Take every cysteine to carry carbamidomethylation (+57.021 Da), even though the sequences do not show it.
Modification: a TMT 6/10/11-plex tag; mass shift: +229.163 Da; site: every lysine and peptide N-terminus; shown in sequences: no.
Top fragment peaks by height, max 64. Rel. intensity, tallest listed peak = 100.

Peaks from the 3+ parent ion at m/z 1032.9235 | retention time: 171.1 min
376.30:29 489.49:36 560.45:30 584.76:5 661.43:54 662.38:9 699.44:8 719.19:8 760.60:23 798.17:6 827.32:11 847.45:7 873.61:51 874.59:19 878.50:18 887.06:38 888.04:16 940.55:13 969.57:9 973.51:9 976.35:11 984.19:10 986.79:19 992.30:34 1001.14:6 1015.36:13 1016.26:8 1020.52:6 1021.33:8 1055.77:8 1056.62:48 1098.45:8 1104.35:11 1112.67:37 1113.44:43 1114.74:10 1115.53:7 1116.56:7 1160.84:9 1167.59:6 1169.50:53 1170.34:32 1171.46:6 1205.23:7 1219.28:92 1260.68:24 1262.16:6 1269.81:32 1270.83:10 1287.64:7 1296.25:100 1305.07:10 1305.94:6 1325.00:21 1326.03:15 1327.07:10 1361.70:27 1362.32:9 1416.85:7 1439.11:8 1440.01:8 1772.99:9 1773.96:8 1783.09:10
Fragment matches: 376.30 y1 +K; 489.49 y2 +I; 560.45 y3 +A; 661.43 y4 +T; 760.60 y5 +V; 873.61 y6 +L; 986.79 y7 +I; 1114.74 y8 +Q; 1325.00 y10 +PI; 1439.11 y11 +N; 1783.09 y14 +TDQ; 940.55 b6; 1772.99 b13; 887.06 b13(2+); 992.30 b15(2+) +PI; 1112.67 b17(2+) +QI; 1169.50 b18(2+) +L; 1305.07 b21(2+) +VTA; 1361.70 b22(2+) +I; 662.38 y4 isotope; 874.59 y6 isotope; 1326.03 y10 isotope; 1440.01 y11 isotope; 1773.96 b13 isotope
Sequences that fit:
1) HAFEIINLM(ox)TDQNPIQILVTAIK	0.99
Mods: oxidation on M9
Molecular formula: C135[13C]8H236N32[15N]2O39S
Calculated mass: 3095.7459 Da
Precursor error: +0.9 ppm
Bond coverage: 12 of 22
From protein: 40S ribosomal protein S5-2 (PAPYR_2054, A0ABQ8UT22)

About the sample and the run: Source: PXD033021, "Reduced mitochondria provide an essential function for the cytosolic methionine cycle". Biological source: Paratrimastix pyriformis. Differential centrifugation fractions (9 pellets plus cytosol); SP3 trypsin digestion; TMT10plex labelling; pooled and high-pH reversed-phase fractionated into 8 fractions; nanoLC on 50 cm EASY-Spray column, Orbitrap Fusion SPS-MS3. Sample conditions: material: cells; tmt channels: differential centrifugation subcellular fractions (LOPIT). The proteins had been digested by trypsin. Mass spectrometer Orbitrap Fusion, fragmentation CID. Low-resolution MS/MS; allow 0.5 m/z on fragment masses.